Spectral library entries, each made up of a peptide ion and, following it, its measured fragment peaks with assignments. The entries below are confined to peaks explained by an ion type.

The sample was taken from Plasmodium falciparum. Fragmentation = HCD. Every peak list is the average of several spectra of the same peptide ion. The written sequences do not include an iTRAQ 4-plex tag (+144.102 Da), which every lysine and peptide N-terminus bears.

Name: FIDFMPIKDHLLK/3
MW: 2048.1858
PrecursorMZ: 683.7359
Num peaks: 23
110.071 7 imm. H
145.109 29 tag ion
274.186 5 y(1)-NH3
291.215 100 y(1)
292.178 5 b(1)
404.299 56 y(2)
405.259 7 b(2)
501.316 8 internal IKD
517.383 22 y(3)
521.337 7 y(6) 2+
598.366 16 internal PIKD
626.405 52 y(8) 2+
639.363 5 a(4)
654.442 34 y(4)
667.357 12 b(4)
677.734 6 precursor-H2O 3+
691.925 9 y(9) 2+
698.375 7 b(9) 2+
765.458 16 y(10) 2+
769.467 6 y(5)
798.399 9 b(5)
822.966 6 y(11) 2+
823.470 8 y(11) 2+ isotope
Match confidence: confident